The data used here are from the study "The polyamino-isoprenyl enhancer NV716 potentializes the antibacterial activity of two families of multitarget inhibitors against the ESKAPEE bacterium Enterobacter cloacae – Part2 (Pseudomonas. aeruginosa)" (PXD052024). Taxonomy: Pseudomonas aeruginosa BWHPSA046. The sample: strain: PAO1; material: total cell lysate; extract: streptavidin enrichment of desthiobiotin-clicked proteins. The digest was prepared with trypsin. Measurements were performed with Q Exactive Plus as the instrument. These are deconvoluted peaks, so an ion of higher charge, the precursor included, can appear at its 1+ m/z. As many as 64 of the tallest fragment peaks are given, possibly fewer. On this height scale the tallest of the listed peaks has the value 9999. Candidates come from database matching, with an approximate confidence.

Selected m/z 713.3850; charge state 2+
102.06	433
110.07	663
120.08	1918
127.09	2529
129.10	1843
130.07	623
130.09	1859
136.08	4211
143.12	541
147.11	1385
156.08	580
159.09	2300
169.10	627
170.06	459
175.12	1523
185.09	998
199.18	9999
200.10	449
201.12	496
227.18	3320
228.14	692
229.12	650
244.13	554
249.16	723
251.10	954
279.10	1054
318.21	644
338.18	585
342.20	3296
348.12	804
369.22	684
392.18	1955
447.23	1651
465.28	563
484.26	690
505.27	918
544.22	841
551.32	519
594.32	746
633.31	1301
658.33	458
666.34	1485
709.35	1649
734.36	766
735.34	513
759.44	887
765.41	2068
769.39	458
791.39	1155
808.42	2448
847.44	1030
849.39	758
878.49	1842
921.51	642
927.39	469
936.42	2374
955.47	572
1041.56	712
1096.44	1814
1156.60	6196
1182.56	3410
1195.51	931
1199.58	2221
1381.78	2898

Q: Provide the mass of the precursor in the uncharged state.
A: 1424.755 Da, found by subtracting 1.00728 from the m/z and multiplying the difference by 2.

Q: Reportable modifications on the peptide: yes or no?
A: Yes, the peptide bears carbamylation on K10.

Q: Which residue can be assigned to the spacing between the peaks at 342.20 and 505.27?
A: Delta = 163.07; match: tyrosine (Y) (residue mass 163.06).

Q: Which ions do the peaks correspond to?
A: 102.06 E immonium; 120.08 F immonium; 129.10 y1-H2O; 130.09 y1-NH3; 136.08 Y immonium; 147.11 y1; 199.18 a2; 201.12 ID-CO internal; 227.18 b2; 229.12 ID internal; 251.10 DY-CO internal; 279.10 DY internal; 318.21 y2; 342.20 b3; 392.18 IDY internal; 465.28 y3; 505.27 b4; 594.32 y4; 709.35 y5; 791.39 y6-NH3; 808.42 y6; 921.51 y7; 1199.58 y9

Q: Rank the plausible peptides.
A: LIDYLVDEFK(carb)K
Assignment confidence: highly likely, 90%

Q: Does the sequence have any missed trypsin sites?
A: Missed sites: 0.

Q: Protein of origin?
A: Chaperone protein DnaK (dnaK, Q9HV43), residues 236 to 246.

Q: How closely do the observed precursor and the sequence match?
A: Theory gives m/z 713.3848; the error is then +0.2 ppm.

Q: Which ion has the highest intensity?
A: What appears at m/z 199.18 is a2, namely the first 2 residues (LI), charge 1+, minus CO.